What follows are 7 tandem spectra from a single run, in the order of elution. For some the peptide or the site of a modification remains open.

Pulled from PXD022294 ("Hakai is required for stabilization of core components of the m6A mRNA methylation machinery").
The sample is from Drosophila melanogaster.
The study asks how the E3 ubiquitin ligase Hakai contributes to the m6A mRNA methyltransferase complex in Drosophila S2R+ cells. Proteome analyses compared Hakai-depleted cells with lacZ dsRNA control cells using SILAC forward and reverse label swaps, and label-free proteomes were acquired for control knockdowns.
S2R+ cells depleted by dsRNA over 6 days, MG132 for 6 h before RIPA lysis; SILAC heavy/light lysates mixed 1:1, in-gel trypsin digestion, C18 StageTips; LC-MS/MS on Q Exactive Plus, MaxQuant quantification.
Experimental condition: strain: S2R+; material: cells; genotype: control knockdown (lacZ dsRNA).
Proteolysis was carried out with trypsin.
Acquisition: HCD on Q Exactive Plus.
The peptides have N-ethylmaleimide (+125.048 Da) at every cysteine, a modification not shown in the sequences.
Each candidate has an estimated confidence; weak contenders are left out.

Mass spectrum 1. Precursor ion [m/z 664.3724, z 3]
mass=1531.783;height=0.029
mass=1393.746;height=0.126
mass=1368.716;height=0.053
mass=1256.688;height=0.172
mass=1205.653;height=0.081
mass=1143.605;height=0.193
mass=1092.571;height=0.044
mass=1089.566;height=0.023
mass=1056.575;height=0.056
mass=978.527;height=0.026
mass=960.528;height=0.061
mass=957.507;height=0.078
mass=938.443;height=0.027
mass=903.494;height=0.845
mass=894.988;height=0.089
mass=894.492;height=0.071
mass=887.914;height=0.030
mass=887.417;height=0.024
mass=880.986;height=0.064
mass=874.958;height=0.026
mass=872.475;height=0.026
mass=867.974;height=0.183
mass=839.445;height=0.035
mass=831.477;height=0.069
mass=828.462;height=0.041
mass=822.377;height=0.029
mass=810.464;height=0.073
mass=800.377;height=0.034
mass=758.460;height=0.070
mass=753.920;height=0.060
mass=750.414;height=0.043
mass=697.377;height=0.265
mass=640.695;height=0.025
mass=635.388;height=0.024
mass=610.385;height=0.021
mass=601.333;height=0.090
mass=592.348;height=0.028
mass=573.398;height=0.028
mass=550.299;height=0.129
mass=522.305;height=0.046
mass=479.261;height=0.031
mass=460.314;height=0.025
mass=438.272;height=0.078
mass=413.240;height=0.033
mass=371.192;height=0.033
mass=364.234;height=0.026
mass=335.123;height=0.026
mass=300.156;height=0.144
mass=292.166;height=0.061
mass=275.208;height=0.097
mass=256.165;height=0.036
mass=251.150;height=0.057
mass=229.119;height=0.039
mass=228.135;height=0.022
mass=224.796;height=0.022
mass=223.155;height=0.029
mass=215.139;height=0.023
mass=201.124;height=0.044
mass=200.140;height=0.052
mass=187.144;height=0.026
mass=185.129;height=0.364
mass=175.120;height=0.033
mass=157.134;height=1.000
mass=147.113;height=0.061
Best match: AIADLIHLSVENIYYKK as its M+1 isotope
Est. probability: 0.99
Bonds covered: 14 of 16 | From protein: THO complex subunit 2 (tho2, E2QCS8) | Position in protein: 438-454 | Protein's organism: Drosophila melanogaster
Fragment annotation: y1 147.11; a2 157.13; b2 185.13; int. NI-CO 200.14; int. LS 201.12; int. IH-CO 223.16; int. NI 228.14; int. DL 229.12; int. IH 251.15; b3 256.17; y2 275.21; int. YK 292.17; int. IAD 300.16; int. LIH 364.23; b4 371.19; int. IADL 413.24; y3 438.27; y7 2+ 479.26; y4 601.33; y11 2+ 697.38; y12 2+ 753.92; y13 2+ 810.46; y6 828.46; y14 2+ 867.97; y15-H2O 2+ 894.49; y15-NH3 2+ 894.99; y15 2+ 903.49; y7 957.51; y8 1056.58; y9 1143.61; y10 1256.69; y11 1393.75

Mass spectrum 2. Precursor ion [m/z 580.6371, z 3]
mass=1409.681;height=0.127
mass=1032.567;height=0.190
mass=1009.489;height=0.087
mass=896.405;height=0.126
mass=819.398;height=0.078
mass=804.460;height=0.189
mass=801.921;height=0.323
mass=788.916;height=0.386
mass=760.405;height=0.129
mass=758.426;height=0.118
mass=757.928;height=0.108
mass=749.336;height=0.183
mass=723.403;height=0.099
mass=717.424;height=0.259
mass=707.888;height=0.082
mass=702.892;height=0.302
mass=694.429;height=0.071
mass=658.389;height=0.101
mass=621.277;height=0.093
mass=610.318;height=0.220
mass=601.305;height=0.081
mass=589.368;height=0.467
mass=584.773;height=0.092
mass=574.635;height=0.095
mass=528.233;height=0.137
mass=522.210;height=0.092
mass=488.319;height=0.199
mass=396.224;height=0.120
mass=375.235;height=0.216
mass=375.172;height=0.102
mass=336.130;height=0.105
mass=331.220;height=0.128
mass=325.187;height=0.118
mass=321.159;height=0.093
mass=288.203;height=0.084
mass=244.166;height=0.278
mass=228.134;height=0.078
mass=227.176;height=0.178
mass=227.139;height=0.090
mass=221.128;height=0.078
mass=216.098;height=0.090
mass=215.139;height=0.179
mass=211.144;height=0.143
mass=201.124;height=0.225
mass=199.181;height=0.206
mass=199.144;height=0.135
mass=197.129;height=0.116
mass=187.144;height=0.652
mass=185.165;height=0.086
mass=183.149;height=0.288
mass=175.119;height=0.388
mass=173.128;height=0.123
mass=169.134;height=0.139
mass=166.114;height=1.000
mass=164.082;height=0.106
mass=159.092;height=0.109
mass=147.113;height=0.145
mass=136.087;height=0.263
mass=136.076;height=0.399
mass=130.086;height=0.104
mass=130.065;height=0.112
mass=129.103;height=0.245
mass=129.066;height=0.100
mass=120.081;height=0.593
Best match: (+26.02)-HGDWVQFLLATDRR
Est. probability: 0.80
Fragment annotation: Imm-F 120.08; a1 136.09; Imm-W 159.09; b1 164.08; y2 2+ 166.11; y1 175.12; y2 331.22; b3 336.13; b6 2+ 375.17; b4 522.21; prec-H2O 3+ 574.64; y5-NH3 601.31; b5 621.28; y11 2+ 702.89; b6 749.34; y12 2+ 760.41; y13 2+ 788.92; b7 896.41; b8 1009.49; b12 1409.68

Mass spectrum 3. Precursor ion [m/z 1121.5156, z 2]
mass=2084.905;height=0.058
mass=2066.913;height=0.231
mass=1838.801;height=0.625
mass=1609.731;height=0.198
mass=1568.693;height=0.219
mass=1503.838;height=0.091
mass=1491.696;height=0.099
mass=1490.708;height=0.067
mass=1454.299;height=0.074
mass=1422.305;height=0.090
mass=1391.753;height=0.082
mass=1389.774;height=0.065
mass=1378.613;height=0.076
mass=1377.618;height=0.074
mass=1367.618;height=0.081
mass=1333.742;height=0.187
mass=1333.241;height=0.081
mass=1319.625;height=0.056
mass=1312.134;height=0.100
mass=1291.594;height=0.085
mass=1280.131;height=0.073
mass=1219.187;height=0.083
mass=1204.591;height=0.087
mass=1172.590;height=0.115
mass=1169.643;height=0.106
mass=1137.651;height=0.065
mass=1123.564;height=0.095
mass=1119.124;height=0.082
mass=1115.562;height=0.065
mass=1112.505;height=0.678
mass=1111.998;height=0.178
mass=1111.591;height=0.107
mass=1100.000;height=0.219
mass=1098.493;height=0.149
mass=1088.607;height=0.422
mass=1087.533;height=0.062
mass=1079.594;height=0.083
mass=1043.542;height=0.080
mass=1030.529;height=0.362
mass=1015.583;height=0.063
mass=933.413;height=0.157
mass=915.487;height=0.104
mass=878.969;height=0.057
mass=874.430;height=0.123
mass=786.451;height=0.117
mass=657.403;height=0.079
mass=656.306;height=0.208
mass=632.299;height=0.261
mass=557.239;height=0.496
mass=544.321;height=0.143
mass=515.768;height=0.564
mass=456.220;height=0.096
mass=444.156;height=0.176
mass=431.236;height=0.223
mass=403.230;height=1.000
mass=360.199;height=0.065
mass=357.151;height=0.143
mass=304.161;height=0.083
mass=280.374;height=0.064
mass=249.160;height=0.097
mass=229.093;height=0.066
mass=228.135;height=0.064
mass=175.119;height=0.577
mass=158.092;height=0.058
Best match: CTNLVNYYDRLENDVER as its M+1 isotope
Est. probability: 0.99
Bonds covered: 10 of 16 | From protein: LD15904p (pzg, Q9VP57) | Position in protein: 134-150 | Protein's organism: Drosophila melanogaster
Fragment annotation: y1-NH3 158.09; y1 175.12; int. NL 228.14; y2 304.16; y3 403.23; b3 444.16; y8 2+ 515.77; b4 557.24; y5 632.30; b5 656.31; y7 874.43; b7 933.41; y8 1030.53; prec-NH3 2+ 1112.51; y10-NH3 1291.59; y12-NH3 1568.69; b12 1609.73; b14 1838.80; b16 2066.91

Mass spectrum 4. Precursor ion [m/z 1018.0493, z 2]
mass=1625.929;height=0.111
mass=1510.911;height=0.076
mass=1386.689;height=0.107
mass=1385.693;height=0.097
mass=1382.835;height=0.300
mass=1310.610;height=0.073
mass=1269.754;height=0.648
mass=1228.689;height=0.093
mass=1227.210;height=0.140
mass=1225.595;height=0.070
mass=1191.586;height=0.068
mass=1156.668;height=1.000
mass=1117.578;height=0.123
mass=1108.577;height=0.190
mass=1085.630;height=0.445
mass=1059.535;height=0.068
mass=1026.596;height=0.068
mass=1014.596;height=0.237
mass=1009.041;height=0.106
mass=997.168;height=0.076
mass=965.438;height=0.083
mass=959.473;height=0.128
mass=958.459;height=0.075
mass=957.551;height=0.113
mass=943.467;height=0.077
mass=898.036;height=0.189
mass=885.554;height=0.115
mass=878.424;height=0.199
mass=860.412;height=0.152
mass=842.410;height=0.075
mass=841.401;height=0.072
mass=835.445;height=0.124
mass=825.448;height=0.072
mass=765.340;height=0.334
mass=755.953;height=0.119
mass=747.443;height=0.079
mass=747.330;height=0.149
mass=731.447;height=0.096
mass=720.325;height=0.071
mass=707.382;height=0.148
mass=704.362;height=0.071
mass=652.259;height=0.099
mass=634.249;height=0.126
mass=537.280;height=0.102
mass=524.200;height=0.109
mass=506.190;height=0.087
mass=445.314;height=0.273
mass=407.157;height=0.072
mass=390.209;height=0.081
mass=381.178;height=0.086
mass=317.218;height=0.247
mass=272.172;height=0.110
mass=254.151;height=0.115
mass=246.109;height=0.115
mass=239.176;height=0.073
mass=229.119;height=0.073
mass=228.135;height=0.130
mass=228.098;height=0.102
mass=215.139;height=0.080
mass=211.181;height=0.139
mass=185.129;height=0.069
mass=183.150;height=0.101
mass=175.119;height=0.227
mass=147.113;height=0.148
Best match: SSAYDQLIAAEQQAIKGLK as its M+1 isotope
Est. probability: 0.99
Bonds covered: 12 of 18 | From protein: Staphylococcal nuclease domain-containing protein 1 (Tudor-SN, Q9W0S7) | Position in protein: 482-500 | Protein's organism: Drosophila melanogaster
Fragment annotation: y1 147.11; int. IA 185.13; b3-H2O 228.10; b3 246.11; y3 317.22; int. YDQ 407.16; y4 445.31; b5-H2O 506.19; b5 524.20; b6-H2O 634.25; b6 652.26; b7-H2O 747.33; y14-NH3 2+ 747.44; y14 2+ 755.95; b7 765.34; b8-H2O 860.41; b8 878.42; y8 885.55; prec-NH3 2+ 1009.04; y9 1014.60; y10 1085.63; y11 1156.67; y12 1269.75; y13 1382.84; y14 1510.91; y15 1625.93

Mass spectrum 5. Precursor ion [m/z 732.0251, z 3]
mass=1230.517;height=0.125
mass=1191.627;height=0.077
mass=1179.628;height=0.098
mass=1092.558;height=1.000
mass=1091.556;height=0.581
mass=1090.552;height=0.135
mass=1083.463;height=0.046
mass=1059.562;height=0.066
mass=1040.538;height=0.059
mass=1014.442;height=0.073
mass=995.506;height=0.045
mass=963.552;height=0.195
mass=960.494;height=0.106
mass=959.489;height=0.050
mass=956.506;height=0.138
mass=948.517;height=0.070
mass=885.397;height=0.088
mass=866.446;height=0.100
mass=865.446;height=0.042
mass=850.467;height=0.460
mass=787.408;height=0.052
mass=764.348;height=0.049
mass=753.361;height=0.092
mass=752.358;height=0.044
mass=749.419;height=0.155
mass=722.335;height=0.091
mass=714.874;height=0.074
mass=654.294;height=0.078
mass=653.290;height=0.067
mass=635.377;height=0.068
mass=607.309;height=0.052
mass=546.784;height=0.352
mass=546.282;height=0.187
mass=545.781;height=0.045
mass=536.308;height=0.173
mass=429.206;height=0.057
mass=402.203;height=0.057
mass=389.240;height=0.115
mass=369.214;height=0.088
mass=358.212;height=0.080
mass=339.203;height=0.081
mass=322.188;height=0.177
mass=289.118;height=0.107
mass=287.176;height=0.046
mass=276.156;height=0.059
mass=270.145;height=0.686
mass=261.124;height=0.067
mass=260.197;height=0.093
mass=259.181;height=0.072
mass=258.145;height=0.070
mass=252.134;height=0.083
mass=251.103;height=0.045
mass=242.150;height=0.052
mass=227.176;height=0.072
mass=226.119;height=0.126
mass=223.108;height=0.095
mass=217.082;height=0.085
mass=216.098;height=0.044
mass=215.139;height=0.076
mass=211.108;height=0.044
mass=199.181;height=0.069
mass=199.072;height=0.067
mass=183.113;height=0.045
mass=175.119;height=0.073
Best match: SYKLDDYESEITNVFLEK as its M+1 isotope
Est. probability: 0.99
Bonds covered: 12 of 17
Fragment annotation: a2 223.11; b2 251.10; y2-H2O 258.15; y2 276.16; y3 389.24; y4 536.31; b5 607.31; y5 635.38; b6 722.34; y6 749.42; y7 850.47; b7 885.40; y8 963.55; b8 1014.44; b9-H2O 1083.46; y10 1179.63; b10 1230.52

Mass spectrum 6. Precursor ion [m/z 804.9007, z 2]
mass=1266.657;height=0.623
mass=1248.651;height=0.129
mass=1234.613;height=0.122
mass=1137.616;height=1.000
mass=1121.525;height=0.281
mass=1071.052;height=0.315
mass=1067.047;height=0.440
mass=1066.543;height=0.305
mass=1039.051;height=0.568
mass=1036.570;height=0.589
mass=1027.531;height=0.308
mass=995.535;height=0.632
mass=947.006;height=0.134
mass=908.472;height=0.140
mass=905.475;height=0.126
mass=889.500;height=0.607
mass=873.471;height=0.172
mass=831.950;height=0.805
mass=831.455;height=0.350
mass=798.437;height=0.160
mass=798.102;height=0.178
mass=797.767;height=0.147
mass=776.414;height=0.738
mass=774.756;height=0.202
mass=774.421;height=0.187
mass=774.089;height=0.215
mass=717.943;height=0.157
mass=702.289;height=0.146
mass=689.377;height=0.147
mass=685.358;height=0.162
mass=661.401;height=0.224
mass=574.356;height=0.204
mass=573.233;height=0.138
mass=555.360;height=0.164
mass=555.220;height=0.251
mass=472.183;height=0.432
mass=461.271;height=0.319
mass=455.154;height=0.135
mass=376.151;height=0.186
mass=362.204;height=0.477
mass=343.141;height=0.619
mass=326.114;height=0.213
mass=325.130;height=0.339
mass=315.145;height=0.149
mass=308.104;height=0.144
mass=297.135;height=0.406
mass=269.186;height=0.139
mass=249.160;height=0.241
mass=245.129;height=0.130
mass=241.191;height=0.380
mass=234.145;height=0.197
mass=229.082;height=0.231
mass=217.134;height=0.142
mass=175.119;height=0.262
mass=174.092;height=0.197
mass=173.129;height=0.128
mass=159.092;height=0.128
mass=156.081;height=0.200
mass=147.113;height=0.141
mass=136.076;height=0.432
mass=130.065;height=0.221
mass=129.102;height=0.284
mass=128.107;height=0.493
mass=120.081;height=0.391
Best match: (+42.01)-NWETFISDIVGASK
Est. probability: 0.55
Fragment annotation: Imm-F 120.08; y1-H2O 129.10; y1 147.11; Imm-W 159.09; y2 234.15; a2 315.15; b2-H2O 325.13; b2-NH3 326.11; b2 343.14; y4 362.20; b3-NH3 455.15; y5 461.27; b3 472.18; b4-H2O 555.22; b4 573.23; y6 574.36; y7 689.38; b5-H2O 702.29; y8 776.41; y9 889.50; y10 1036.57; y11 1137.62; y12-H2O 1248.65; y12 1266.66

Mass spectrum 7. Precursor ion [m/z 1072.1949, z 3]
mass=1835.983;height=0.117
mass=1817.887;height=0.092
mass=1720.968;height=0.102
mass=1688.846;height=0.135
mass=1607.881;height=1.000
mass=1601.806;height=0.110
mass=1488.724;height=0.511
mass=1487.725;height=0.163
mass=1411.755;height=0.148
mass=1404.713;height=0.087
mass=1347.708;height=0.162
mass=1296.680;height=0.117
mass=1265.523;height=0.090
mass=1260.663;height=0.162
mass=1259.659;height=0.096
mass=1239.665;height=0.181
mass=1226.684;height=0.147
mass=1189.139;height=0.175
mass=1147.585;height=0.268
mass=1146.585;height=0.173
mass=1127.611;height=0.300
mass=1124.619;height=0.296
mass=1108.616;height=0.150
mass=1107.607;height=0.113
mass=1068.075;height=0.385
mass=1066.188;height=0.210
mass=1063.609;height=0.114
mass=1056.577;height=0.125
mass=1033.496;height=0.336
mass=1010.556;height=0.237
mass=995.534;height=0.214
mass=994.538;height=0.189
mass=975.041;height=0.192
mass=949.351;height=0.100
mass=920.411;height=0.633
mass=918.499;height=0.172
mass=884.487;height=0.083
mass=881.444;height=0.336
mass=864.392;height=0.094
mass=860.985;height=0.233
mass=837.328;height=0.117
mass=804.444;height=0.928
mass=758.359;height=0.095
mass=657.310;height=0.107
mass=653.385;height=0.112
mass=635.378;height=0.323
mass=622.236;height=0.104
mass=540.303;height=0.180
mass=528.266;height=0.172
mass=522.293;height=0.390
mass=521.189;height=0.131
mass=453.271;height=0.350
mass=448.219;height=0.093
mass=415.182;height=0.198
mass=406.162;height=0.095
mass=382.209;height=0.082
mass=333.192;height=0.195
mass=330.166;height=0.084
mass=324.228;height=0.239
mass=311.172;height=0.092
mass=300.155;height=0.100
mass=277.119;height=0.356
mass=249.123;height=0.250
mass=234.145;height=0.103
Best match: FEEDTNTEIDALDIPVNAVATALKDFFSK as its M+1 isotope
Est. probability: 0.85
Bonds covered: 19 of 28
Fragment annotation: y2 234.15; a2 249.12; b2 277.12; int. IDA 300.16; int. PVN 311.17; int. PVNA 382.21; b3 406.16; int. DALD 415.18; b4 521.19; b5 622.24; y15 2+ 804.44; b7 837.33; y16 2+ 860.99; y7 884.49; y17 2+ 918.50; b8-NH3 949.35; y18 2+ 975.04; y19 2+ 1010.56; y9 1056.58; prec-NH3 3+ 1066.19; y20 2+ 1068.08; y21 2+ 1124.62; y10 1127.61; y22 2+ 1189.14; y11 1226.68; y23 2+ 1239.67; b11 1265.52; y24 2+ 1296.68; y26 2+ 1404.71; y13 1411.76; y15 1607.88; y16 1720.97; y17 1835.98